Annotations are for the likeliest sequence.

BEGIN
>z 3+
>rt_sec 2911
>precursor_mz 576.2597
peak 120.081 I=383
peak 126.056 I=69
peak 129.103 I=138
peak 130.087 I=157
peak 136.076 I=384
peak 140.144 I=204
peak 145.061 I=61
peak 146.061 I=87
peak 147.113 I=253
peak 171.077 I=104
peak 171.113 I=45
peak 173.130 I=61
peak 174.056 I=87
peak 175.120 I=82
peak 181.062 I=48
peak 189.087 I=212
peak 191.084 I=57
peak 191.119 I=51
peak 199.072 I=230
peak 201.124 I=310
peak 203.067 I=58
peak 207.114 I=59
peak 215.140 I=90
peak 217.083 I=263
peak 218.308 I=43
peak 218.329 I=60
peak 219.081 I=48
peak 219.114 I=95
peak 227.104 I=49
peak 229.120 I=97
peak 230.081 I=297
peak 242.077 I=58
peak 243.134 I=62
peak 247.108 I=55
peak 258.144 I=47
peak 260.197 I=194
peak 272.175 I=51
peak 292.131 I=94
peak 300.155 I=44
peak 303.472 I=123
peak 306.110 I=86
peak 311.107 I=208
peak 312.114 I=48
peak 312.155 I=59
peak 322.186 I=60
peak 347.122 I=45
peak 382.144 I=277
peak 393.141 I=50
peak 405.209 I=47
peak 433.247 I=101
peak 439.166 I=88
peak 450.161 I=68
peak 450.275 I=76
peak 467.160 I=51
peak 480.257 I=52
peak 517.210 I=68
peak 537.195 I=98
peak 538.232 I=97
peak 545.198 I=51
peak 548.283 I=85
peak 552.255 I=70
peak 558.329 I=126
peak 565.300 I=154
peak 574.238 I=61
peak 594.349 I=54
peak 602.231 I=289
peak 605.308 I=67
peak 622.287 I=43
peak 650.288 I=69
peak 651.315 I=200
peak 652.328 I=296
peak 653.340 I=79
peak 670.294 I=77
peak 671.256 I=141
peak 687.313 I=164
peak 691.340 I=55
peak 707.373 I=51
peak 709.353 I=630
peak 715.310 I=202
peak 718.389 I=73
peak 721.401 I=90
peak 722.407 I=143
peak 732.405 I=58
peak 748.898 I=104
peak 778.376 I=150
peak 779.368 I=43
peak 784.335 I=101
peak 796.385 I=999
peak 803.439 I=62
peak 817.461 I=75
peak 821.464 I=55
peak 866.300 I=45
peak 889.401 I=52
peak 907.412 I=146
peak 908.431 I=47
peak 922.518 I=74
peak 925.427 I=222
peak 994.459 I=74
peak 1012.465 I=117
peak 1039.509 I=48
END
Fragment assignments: y1 +K at 147.113; y2 +I at 260.197; y3 +W[Trp->Kynurenin] at 450.275; y4 +D at 565.300; y5 +S at 652.328; y6 +G at 709.353; y7 +S at 796.385; y8 +E at 925.427; y9 +S at 1012.465; b2 +YM[Oxidation] at 311.107; b3 +A at 382.144; b5 +YG at 602.231; b6 +L at 715.310; y1-H2O at 129.103; y1-NH3 at 130.087; y3-NH3 at 433.247; y6-H2O at 691.340; y7-H2O at 778.376; y8-H2O at 907.412; y9-H2O at 994.459; b2-CH4SO at 247.108; b5-CH4SO at 538.232; b6-CH4SO at 651.315; b7-H2O at 784.335; a5 at 574.238; int. SG at 145.061; int. GL at 171.113; int. LS-CO at 173.130; int. SE-CO at 189.087; int. M[Oxidation]A-CO at 191.084; int. SE-H2O at 199.072; int. LS at 201.124; int. SD at 203.067; int. SE at 217.083; int. M[Oxidation]A at 219.081; int. GLS at 258.144; int. AYG at 292.131; int. DW[Trp->Kynurenin] at 306.110; int. SGSD at 347.122; int. SDW[Trp->Kynurenin] at 393.141; int. M[Oxidation]AYG at 439.166; int. GSDW[Trp->Kynurenin] at 450.161; imm(Y) at 136.076
Interpretation: YM[Oxidation]AYGLSESGSDW[Trp->Kynurenin]IK [fairly confident]
Chemical formula: C76H111N17O27S; Calculated monoisotopic mass: 1725.7556 Da; Precursor mass error: +1.0 ppm; Backbone bonds with an ion: 12 of 14; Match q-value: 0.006; Neutral mass: 1725.757 Da

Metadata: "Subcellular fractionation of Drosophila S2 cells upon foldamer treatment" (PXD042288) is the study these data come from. Species sampled: Drosophila melanogaster. Cells were separated with a subcellular protein fractionation kit with an adapted MNase step, then digested by iST with SP3. Peptides were run on nanoLC C18 with a 50-min gradient and DDA on a Q Exactive HF or Orbitrap Exploris 480. Experimental condition: material: cultured cells; medium: Schneider's Drosophila medium; time: 48 h. Proteins were cut into peptides with trypsin. Spectra from Q Exactive HF, fragmentation method HCD.